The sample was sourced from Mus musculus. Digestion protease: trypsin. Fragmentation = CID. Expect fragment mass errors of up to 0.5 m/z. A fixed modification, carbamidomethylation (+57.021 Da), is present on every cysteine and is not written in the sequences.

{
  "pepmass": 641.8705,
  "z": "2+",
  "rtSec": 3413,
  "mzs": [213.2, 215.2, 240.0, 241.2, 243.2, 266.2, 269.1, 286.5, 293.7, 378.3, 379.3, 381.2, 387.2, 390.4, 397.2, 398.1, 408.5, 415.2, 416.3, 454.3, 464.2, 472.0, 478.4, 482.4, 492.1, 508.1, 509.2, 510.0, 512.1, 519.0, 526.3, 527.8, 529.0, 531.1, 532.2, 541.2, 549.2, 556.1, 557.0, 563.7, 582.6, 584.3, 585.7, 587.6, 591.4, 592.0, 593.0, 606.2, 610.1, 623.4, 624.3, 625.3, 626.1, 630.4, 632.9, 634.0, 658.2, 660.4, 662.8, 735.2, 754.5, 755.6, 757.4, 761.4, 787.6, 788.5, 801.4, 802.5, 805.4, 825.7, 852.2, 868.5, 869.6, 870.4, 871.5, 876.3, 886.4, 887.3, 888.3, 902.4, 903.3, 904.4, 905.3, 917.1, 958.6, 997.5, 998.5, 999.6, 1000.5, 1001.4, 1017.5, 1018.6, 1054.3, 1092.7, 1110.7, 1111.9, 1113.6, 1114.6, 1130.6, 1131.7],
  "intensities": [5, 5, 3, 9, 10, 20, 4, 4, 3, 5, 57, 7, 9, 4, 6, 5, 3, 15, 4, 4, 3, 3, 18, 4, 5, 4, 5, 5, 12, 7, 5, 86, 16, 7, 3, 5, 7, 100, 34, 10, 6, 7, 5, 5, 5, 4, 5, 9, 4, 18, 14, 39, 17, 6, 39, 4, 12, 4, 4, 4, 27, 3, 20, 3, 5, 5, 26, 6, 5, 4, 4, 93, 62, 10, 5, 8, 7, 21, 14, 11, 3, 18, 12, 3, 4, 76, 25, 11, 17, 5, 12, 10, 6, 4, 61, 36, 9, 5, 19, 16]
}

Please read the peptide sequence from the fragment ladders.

At charge 2+, a precursor m/z of 641.8705 gives a neutral mass of 1281.726 Da.

y ions read from the C-terminal end; the starting point is water plus a proton (19.018):
y2 266.2: +247.2 = maybe C(+57.02) + S; order not shown
y3 379.3: +113.1 = L/I
y4 478.4: +99.1 = V
y5 625.3: +146.9 = F
y6 754.5: +129.2 = E
y7 868.5: +114.0 = N
y8 997.5: +129.0 = E
y9 1110.7: +113.2 = L/I
From the final y ion to the whole peptide (MH+): 172.0 = maybe A + T, or D + G; order not shown

b series read N-terminus first; origin at a proton (1.007):
b? 415.2: +414.2 = a stretch that the mass alone does not identify
b? 658.2: +243.0 = maybe D + K/Q, or E + N, or G + W, or R + S; order not shown
b? 805.4: +147.2 = F
b? 904.4: +99.0 = V
b? 1017.5: +113.1 = L/I
b? 1130.6: +113.1 = L/I
From the final b ion to the whole peptide (MH+ minus water): 134.1 = a stretch that the mass alone does not identify

What the steps support is [172.0 Da]LENEFVLL[134.1 Da]; they leave the rest open. Mass does not tell L from I, so L stands for either.

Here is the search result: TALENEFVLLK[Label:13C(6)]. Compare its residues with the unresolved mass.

172.0 Da is TA, whose residues add up to 172.085.
134.1 Da is K[Label:13C(6)], whose residues add up to 134.115.
Whole peptide: calculated 1281.728 Da, measured 1281.726.

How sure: 99%
Peak annotations: y2 (266.2) | y3 (379.3) | y4 (478.4) | y5 (625.3) | y6 (754.5) | y7 (868.5) | y8 (997.5) | y9 (1110.7) | y9++ (556.1) | b4 (415.2) | b6 (658.2) | b7 (805.4) | b8 (904.4) | b9 (1017.5) | b10 (1130.6) | y9-H2O (1092.7) | b4-H2O (397.2) | b5-NH3 (512.1) | b8-H2O (886.4) | b8-NH3 (887.3) | b9-NH3 (1000.5) | b10-NH3 (1113.6) | a4 (387.2) | p-H2O++ (632.9) | b4 isotope (416.3) | y5 isotope (626.1) | y6 isotope (755.6) | y7 isotope (869.6) | b8-NH3 isotope (888.3) | b8 isotope (905.3) | y8 isotope (998.5) | b9-NH3 isotope (1001.4) | y9 isotope (1111.9) | b10-NH3 isotope (1114.6) | b10 isotope (1131.7)